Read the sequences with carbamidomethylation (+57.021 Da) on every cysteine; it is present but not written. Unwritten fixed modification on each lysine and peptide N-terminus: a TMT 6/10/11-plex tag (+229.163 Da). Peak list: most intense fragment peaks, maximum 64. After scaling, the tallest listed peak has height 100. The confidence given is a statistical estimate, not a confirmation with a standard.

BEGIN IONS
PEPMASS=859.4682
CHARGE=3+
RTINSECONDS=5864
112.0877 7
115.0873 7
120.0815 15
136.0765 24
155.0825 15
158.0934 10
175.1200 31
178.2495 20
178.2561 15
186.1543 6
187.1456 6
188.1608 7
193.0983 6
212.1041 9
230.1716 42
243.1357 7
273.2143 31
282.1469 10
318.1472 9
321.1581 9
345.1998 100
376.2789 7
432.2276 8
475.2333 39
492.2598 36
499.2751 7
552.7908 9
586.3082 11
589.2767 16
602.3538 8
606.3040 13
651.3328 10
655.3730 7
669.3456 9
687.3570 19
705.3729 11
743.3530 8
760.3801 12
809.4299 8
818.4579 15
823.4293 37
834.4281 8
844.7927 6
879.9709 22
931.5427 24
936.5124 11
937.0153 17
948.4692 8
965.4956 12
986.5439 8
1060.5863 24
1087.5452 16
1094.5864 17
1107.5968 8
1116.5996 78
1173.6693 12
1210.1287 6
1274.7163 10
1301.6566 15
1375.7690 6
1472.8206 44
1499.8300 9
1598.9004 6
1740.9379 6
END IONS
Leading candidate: DPGSTFNRPTTIELLVNPGYR (prob. 99%)
Chemical formula: C112[13C]4H183N30[15N]O35
Precursor error: +8.9 ppm
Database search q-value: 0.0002
Source protein: CRISPR-associated protein Cas5 (Dhaf_3937, B8FSG3)
Species: Desulfitobacterium hafniense
Measured neutral mass: 2575.383 Da
Order not fixed by the main ion series: P2-G3, P18-Y20
Fragment annotation: 175.1200 -> y1, 492.2598 -> y4, 606.3040 -> y5, 705.3729 -> y6, 818.4579 -> y7, 931.5427 -> y8, 1060.5863 -> y9, 1173.6693 -> y10, 1274.7163 -> y11, 1375.7690 -> y12, 1472.8206 -> y13, 1116.5996 -> y20++, 345.1998 -> b1, 499.2751 -> b3, 586.3082 -> b4, 687.3570 -> b5, 834.4281 -> b6, 948.4692 -> b7, 552.7908 -> b8++, 823.4293 -> b13++, 879.9709 -> b14++, 936.5124 -> b15++, 158.0934 -> y1-NH3, 321.1581 -> y2-NH3, 475.2333 -> y4-NH3, 589.2767 -> y5-NH3, 937.0153 -> y16-NH3++, 1107.5968 -> y20-H2O++, 669.3456 -> b5-H2O, 1087.5452 -> b8-NH3, 1740.9379 -> b14-H2O, 155.0825 -> internal-PG, 212.1041 -> internal-NP, 243.1357 -> internal-IE, 318.1472 -> internal-PGY, 655.3730 -> internal-PTTIEL, 112.0877 -> imm. R-NH3, 120.0815 -> imm. F, 136.0765 -> imm. Y, 230.1716 -> cleaved tag

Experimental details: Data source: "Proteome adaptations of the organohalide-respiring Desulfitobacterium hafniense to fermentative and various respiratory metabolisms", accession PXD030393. This one is from Desulfitobacterium hafniense DCB-2. Proteolysis: trypsin. Precursors were fragmented using HCD; instrument: Orbitrap Fusion Lumos.